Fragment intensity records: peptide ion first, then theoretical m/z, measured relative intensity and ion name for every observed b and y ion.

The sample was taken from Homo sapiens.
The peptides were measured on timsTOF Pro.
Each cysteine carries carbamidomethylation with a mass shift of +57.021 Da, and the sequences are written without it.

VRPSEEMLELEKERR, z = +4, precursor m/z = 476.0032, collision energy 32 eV
440.262=40 <b4> | 480.267=64 <y7++> | 569.304=100 <b5> | 602.329=43 <y9++> | 666.851=77 <y10++> | 698.347=48 <b6> | 829.387=48 <b7>

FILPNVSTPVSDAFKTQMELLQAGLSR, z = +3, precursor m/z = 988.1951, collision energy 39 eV
261.160=89 <b2> | 374.244=50 <b3> | 432.257=46 <y4> | 471.297=41 <b4> | 503.294=15 <y5> | 631.352=43 <y6> | 684.408=45 <b6> | 872.488=65 <b8> | 923.491=60 <b17++> | 986.563=75 <y9>
989.011=38 <b18++> | 1046.049=25 <y19++> | 1053.532=92 <b19++> | 1117.603=32 <y10> | 1140.089=100 <y21++> | 1246.644=64 <y23++> | 1266.164=58 <b23++> | 1295.171=60 <y24++> | 1351.713=87 <y25++>

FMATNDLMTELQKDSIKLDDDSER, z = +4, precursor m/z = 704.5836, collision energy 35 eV
279.116=22 <b2> | 350.153=29 <b3> | 391.194=40 <y3> | 489.230=31 <y8++> | 589.288=40 <y10++> | 621.247=39 <y5> | 646.802=60 <y11++> | 680.271=5 <b6> | 710.849=100 <y12++> | 736.274=26 <y6>
774.879=68 <y13++> | 831.421=43 <y14++> | 849.358=56 <y7> | 895.942=34 <y15++> | 946.466=64 <y16++> | 977.453=46 <y8> | 1011.986=38 <y17++> | 1068.528=37 <y18++> | 1126.042=21 <y19++> | 1177.570=16 <y10>
1233.587=13 <y21++> | 1292.596=24 <y11> | 1420.691=16 <y12>

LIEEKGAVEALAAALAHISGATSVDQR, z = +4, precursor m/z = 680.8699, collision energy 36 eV
303.178=100 <y2> | 418.204=71 <y3> | 485.261=30 <b4> | 485.266=22 <b9++> | 517.267=45 <y10++> | 520.785=40 <b10++> | 577.327=57 <b11++> | 585.797=41 <y11++> | 604.305=22 <y5> | 613.356=51 <b5>
621.315=72 <y12++> | 683.882=16 <b14++> | 705.353=34 <y6> | 713.376=34 <y14++> | 741.414=49 <b7> | 748.894=32 <y15++> | 776.390=45 <y7> | 784.413=45 <y16++> | 833.411=23 <y8> | 840.483=40 <b8>
840.955=9 <y17++> | 844.473=28 <b17++> | 876.474=38 <y18++> | 920.443=43 <y9> | 969.525=32 <b9> | 990.529=33 <y20++> | 1033.527=26 <y10> | 1040.562=27 <b10> | 1118.606=36 <y23++> | 1170.586=19 <y11>
1241.623=35 <y12>

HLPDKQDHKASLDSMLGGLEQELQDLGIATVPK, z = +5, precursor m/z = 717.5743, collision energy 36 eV
244.166=36 <y2> | 251.150=75 <b2> | 360.195=79 <b6++> | 444.282=20 <y4> | 457.271=7 <y9++> | 463.230=19 <b4> | 515.319=49 <y5> | 577.843=92 <y11++> | 628.403=100 <y6> | 685.424=60 <y7>
685.862=79 <b12++> | 719.383=55 <b6> | 743.376=83 <b13++> | 786.892=70 <b14++> | 798.508=63 <y8> | 852.412=86 <b15++> | 908.954=44 <b16++> | 913.535=25 <y9> | 937.465=36 <b17++> | 965.976=54 <b18++>
971.469=44 <b8> | 1022.518=62 <b19++> | 1041.594=65 <y10> | 1170.601=58 <b10> | 1572.776=7 <b14> | 1703.817=7 <b15>

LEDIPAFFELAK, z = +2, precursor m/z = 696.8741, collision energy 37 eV
358.161=67 <b3> | 471.245=54 <b4> | 568.298=27 <b5> | 607.345=100 <y5> | 639.335=71 <b6> | 922.503=37 <y8> | 1035.587=71 <y9> | 1246.635=48 <b11> | 1279.657=18 <y11>

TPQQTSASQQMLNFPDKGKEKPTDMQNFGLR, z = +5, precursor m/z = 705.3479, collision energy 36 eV
455.225=19 <b4> | 492.293=100 <y4> | 556.273=53 <b5> | 606.336=97 <y5> | 643.305=95 <b6> | 714.342=84 <b7> | 734.394=67 <y6> | 801.374=72 <b8> | 810.912=79 <y14++> | 865.435=56 <y7>
874.959=81 <y15++> | 929.432=53 <b9> | 980.462=86 <y8> | 980.465=61 <b18++> | 980.999=79 <y17++> | 1054.533=81 <y18++> | 1081.510=42 <y9> | 1111.555=68 <y19++> | 1178.562=67 <y10> | 1221.608=8 <b22++>

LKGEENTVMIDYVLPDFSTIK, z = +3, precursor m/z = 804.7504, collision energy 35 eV
404.216=100 <y7++> | 448.277=48 <y4> | 460.758=77 <y8++> | 510.292=33 <y9++> | 595.345=58 <y5> | 615.805=79 <b11++> | 649.337=47 <y11++> | 671.336=43 <b6> | 710.372=43 <y6> | 746.871=54 <b13++>
772.384=31 <b7> | 807.425=95 <y7> | 871.452=44 <b8> | 871.458=32 <y15++> | 920.509=63 <y8> | 928.479=6 <y16++> | 1002.492=68 <b9> | 1019.577=26 <y9> | 1115.577=68 <b10> | 1182.641=30 <y10>
1230.604=32 <b11> | 1297.667=17 <y11> | 1393.667=6 <b12>

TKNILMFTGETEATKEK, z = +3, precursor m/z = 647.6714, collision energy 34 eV
344.193=100 <b3> | 404.250=5 <y3> | 457.277=50 <b4> | 475.262=36 <b8++> | 496.748=63 <y9++> | 505.298=57 <y4> | 547.272=58 <y10++> | 570.361=34 <b5> | 620.806=67 <y11++> | 686.327=51 <y12++>
701.401=51 <b6> | 705.378=40 <y6> | 799.411=57 <y14++> | 806.425=45 <y7> | 856.432=66 <y15++> | 935.468=32 <y8> | 949.518=29 <b8> | 992.490=73 <y9> | 1006.539=33 <b9> | 1093.537=44 <y10>
1135.582=38 <b10>

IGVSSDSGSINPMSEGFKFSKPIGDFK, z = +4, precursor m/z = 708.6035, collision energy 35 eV
357.213=40 <b4> | 409.208=36 <y3> | 559.272=18 <b6> | 583.832=100 <y10++> | 676.366=76 <y6> | 685.877=55 <y12++> | 703.326=46 <b8> | 750.398=60 <y13++> | 790.358=18 <b9> | 793.914=31 <y14++>
859.435=66 <y15++> | 891.493=31 <y8> | 903.442=51 <b10> | 907.961=67 <y16++> | 964.982=52 <y17++> | 1038.562=32 <y9> | 1137.067=52 <y21++> | 1359.658=31 <y26++>

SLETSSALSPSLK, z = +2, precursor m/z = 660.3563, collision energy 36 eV
347.229=94 <y3> | 444.282=69 <y4> | 531.314=86 <y5> | 644.398=58 <y6> | 676.315=62 <b7> | 715.435=57 <y7> | 802.467=79 <y8> | 889.499=73 <y9> | 990.547=100 <y10> | 1119.589=57 <y11>